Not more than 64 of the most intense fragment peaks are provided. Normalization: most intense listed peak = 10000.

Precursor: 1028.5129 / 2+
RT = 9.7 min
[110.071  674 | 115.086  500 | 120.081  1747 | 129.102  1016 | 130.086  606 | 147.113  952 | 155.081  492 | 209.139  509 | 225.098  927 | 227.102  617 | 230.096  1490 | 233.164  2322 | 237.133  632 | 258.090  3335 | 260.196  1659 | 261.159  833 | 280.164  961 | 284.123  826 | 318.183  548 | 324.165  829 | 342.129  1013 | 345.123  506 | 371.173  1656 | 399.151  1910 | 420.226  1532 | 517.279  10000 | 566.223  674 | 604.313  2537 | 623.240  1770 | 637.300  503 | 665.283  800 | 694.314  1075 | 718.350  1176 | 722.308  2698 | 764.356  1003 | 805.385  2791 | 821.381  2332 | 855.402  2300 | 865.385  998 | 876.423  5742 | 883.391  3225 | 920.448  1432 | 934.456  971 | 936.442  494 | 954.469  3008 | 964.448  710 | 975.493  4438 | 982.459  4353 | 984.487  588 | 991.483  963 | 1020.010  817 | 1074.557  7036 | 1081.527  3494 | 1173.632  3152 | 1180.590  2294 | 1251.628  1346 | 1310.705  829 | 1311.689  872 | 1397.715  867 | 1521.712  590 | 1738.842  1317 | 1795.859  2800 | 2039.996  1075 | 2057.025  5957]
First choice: FLGPEDSHVVVASNSPC(+57.02)LK
Confidence: near certain, 99%
Chemical formula: C90H142N24O29S
Explained intensity: 78%
Bond coverage: 14 of 18
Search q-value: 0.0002
Assigned peaks: y4 (517.279) | y10 (1074.557) | y8 (876.423) | y9 (975.493) | b9 (982.459) | b10 (1081.527) | int PC(+57.02) (258.090) | b8 (883.391) | y11 (1173.632) | a9 (954.469) | y17 (1795.859) | y7 (805.385) | y5 (604.313) | a2 (233.164) | a8 (855.402) | b11 (1180.590) | int GPED (399.151) | Imm-F (120.081) | y2 (260.196) | int PC(+57.02)L (371.173) | y3 (420.226) | int PC(+57.02)-CO (230.096) | b12 (1251.628) | y16 (1738.842) | y6 (718.350) | y1-H2O (129.102) | int PED (342.129) | b8-H2O (865.385) | y1 (147.113) | int SH (225.098) | y13 (1397.715) | b2 (261.159) | int SHV (324.165) | int GPE (284.123) | int PEDSHV (665.283) | b9-H2O (964.448) | Imm-H (110.071) | int PEDSH (566.223) | int HV (237.133) | int PE (227.102) | y1-NH3 (130.086) | b3 (318.183) | int HV-CO (209.139) | int SPC(+57.02) (345.123) | int GP (155.081)

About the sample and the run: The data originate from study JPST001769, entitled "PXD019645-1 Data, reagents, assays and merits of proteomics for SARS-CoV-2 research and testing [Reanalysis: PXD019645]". The digest was prepared with trypsin. Mass spectrometer: Orbitrap Fusion Lumos.